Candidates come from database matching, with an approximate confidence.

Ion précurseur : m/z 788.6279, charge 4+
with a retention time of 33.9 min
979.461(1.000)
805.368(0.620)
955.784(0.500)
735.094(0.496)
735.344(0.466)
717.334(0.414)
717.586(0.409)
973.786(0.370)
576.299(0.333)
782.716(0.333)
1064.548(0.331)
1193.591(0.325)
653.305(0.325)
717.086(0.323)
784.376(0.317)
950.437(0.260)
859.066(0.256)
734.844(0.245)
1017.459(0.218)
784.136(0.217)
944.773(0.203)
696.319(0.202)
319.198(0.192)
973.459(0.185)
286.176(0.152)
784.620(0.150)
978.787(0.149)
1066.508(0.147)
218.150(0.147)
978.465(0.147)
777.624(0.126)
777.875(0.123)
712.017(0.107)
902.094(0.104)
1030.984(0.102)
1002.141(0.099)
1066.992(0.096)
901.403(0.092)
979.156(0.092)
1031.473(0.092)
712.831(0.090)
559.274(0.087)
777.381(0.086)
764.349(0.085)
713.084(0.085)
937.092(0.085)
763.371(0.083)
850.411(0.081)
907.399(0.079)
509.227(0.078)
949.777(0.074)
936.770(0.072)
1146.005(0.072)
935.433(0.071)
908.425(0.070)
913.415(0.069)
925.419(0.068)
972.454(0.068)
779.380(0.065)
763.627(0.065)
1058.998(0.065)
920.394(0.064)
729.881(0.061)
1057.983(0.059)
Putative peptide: TIAPQNAPRDESRGRSSFYPDGGDQETAK selected as M+1
Confidence: very likely, 90%
Next best: -
Modifications: none
Monoisotopic mass: 3149.4762 Da
Source protein: Bcl-2-associated transcription factor 1 (BCLAF1, Q9NYF8)
Taxon: Homo sapiens
Measured neutral mass: 3150.482 Da (M+1 peak)
Order not fixed by the main ion series: T1-I2, P4-D10, S12-Y19, G22-D24, Q25-E26
Fragment annotation:
218.150 → y2
286.176 → b3
319.198 → y3
509.227 → y10^2
559.274 → y5-17
576.299 → y5
653.305 → y18^3
696.319 → y19^3
712.017 → b19^3
717.086 → y26^4
717.334 → y26^4 M+1
717.586 → y26^4 M+2
734.844 → y27^4
735.094 → y27^4 M+1
735.344 → y27^4 M+2
782.716 → b21^3
805.368 → y8
859.066 → b24^3
920.394 → y9
944.773 → b26^3
955.784 → y26^3
979.461 → y18^2
1002.141 → b28^3
1017.459 → y10
1064.548 → b10
1193.591 → b11

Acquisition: Sample from Homo sapiens. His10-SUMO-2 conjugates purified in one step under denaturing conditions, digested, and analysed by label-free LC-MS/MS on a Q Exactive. Conditions of this sample: strain: U2OS; treatment: hydroxyurea; time: 24 h; extract: His10-SUMO-2 conjugate purification (denaturing). Proteins were digested with trypsin. Fragmentation = HCD.